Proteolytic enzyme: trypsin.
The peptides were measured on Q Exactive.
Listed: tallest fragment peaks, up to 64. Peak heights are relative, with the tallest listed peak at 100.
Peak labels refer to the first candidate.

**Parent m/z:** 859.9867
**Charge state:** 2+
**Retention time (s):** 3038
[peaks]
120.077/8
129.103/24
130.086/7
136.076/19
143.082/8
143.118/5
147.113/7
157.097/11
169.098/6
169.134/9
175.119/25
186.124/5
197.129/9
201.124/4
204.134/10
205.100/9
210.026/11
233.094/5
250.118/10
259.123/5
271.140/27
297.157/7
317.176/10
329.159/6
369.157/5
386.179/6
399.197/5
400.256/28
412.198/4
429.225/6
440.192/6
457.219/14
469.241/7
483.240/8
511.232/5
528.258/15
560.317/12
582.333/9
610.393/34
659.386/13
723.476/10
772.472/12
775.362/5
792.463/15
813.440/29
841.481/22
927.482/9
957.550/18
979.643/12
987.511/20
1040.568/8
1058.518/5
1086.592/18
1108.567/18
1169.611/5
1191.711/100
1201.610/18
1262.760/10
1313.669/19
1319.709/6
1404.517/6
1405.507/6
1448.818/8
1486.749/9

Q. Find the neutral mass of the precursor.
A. Mass (neutral) 1717.959 Da, computed as (m/z − 1.00728) × 2.

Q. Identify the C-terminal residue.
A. It is lysine (K).

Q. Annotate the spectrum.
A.
147.11	y1 +K
204.13	y2 +G
400.26	y4 +PV
610.39	y6 +PL
723.48	y7 +L
1191.71	y12
1448.82	y14 +WA
143.08	b2 +AA
271.14	b3 +Q
457.22	b4 +W
528.26	b5 +A
1319.71	b13
129.10	y1-H2O
130.09	y1-NH3
186.12	y2-H2O
440.19	b4-NH3
511.23	b5-NH3
429.23	a4
469.24	internal-PN[Deamidated]AGK

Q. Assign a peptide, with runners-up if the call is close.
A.
1. AAQWAPN[Deamidated]AGKLPLPVGK [98%]

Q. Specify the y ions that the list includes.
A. y1, y2, y4, y6, y7, y12 and y14.